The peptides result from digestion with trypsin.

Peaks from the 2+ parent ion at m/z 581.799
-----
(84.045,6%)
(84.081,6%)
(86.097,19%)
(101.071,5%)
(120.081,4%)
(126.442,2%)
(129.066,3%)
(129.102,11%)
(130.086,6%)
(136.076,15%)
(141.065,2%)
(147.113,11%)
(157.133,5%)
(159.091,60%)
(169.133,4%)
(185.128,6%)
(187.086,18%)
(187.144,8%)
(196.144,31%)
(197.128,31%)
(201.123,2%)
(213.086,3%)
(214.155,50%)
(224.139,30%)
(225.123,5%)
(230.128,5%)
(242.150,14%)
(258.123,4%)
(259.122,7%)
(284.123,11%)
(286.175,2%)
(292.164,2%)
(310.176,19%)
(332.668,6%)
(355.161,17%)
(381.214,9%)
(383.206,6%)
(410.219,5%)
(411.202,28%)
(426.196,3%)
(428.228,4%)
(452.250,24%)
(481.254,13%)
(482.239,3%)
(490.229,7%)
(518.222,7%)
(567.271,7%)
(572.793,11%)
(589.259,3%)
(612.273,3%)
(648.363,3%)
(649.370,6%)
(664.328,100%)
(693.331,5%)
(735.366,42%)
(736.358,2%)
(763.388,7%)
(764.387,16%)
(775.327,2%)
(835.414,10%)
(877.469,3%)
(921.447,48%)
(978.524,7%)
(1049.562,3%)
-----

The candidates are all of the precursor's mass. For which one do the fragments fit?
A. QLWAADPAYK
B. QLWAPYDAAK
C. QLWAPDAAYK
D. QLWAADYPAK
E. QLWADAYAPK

Candidate C, QLWAPDAAYK.

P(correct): 99%
Assignments:
immonium Q-NH3: 84.045
immonium K-NH3: 84.081
immonium L/I: 86.097
a1: 101.071
y1-H2O: 129.102
y1-NH3: 130.086
immonium Y: 136.076
y1: 147.113
immonium W: 159.091
PD internal: 213.086
a2: 214.155
b2-H2O: 224.139
b2-NH3: 225.123
WA-CO internal: 230.128
b2: 242.150
WA internal: 258.123
APD internal: 284.123
y2-H2O: 292.164
y2: 310.176
y6 2+: 332.668
APDA internal: 355.161
y3: 381.214
b3-H2O: 410.219
b3-NH3: 411.202
b3: 428.228
y4: 452.250
b4-H2O: 481.254
b4-NH3: 482.239
PDAAY internal: 518.222
y5: 567.271
parent-H2O 2+: 572.793
y6: 664.328
b6-H2O: 693.331
y7: 735.366
b8-H2O: 835.414
y8: 921.447